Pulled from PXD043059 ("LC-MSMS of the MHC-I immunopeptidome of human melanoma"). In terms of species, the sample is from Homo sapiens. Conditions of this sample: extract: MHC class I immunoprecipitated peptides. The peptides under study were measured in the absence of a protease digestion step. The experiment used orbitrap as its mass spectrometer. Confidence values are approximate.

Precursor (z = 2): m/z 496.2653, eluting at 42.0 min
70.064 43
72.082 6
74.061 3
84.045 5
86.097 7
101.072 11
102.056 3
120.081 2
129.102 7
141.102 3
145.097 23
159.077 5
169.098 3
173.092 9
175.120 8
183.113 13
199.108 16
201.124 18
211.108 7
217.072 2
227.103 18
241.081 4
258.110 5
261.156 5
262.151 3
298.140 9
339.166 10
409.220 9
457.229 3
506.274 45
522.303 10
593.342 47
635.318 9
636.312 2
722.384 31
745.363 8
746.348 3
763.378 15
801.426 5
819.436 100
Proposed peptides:
1. TAPEAIAYR (99%)
Calculated mass: 990.5134 Da
Mass error: +2.6 ppm
Share of listed intensity explained: 66%
Backbone bonds with an ion: 6 of 8
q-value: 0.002
Stretches of unproven order: T1-A2, A7-Y8
Interpreted peaks: 175.12 -> y1, 409.22 -> y3, 522.30 -> y4, 593.34 -> y5, 722.38 -> y6, 819.44 -> y7, 173.09 -> b2, 801.43 -> y7-H2O, 74.06 -> a1, 145.10 -> a2, 141.10 -> int AP-CO, 169.10 -> int AP, 199.11 -> int PE-CO, 227.10 -> int PE, 298.14 -> int APE, 70.06 -> immonium P, 84.05 -> immonium E-H2O, 86.10 -> immonium L/I, 102.06 -> immonium E